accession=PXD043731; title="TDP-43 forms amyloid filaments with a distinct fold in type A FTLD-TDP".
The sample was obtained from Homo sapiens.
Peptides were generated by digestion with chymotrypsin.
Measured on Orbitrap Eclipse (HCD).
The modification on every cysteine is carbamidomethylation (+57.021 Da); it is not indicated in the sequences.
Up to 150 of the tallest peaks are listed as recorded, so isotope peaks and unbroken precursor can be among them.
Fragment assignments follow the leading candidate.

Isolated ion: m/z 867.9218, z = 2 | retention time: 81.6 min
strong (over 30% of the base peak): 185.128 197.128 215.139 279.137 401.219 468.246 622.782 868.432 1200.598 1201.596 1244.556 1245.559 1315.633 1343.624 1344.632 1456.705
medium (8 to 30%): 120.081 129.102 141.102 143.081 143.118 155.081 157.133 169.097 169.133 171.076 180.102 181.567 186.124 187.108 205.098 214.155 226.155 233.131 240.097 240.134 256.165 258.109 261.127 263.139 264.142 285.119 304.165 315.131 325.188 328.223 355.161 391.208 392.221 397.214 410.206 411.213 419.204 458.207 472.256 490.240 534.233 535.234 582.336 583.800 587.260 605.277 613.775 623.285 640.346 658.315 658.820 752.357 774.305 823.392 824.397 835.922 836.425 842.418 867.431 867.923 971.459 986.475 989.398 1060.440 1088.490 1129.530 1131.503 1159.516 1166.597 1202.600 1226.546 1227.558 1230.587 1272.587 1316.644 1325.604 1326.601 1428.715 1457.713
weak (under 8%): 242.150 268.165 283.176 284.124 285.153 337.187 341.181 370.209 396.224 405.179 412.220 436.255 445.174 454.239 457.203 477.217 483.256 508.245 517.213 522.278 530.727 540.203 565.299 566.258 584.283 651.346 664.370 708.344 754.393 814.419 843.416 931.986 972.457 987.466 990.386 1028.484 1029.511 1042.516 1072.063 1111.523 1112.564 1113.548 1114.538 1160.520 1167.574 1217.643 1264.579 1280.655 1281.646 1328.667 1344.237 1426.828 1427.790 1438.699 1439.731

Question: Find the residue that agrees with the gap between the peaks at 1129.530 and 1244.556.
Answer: The gap amounts to 115.026; the matching residue is aspartate (D) at residue mass 115.027.

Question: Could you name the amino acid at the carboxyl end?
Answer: Leucine or isoleucine, symbol L/I.

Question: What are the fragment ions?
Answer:
mz,ion
279.137,y2 +M(+15.99)L
392.221,y3 +I
1264.579,y11
185.128,b2 +LA
256.165,b3 +A
842.418,b8
971.459,b9 +E
1028.484,b10 +G
1129.530,b11 +T
1244.556,b12 +D
622.782,b12²⁺
1343.624,b13 +V
1456.705,b14 +I
215.139,y2-CH4SO
261.127,y2-H2O
328.223,y3-CH4SO
1200.598,y11-CH4SO
325.188,b4-H2O
824.397,b8-H2O
1111.523,b11-H2O
1226.546,b12-H2O
613.775,b12-H2O²⁺
1325.604,b13-H2O
1326.601,b13-NH3
1438.699,b14-H2O
157.133,a2
814.419,a8
1315.633,a13
1428.715,a14
835.922,precursor-CH4SO²⁺
867.923,precursor²⁺
120.081,immonium F
623.285,b12²⁺+i
836.425,precursor-CH4SO²⁺+i
843.416,b8+i
868.432,precursor²⁺+i
972.457,b9+i
1201.596,y11-CH4SO+i
1202.600,y11-CH4SO+2i
1227.558,b12-H2O+i
1245.559,b12+i
1316.644,a13+i
1344.632,b13+i
1457.713,b14+i

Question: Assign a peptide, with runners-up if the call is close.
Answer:
#1 LAASQSFHEGTDVIM(+15.99)L | 99%

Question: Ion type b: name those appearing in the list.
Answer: b2, b3, b8, b9, b10, b11, b12, b13 and b14.

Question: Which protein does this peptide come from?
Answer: AP-3 complex subunit delta-1 (AP3D1, O14617), residues 96 to 111.

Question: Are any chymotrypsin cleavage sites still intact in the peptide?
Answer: Number missed: 2, directly after L1 and F7.

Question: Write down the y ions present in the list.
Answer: y2, y3 and y11.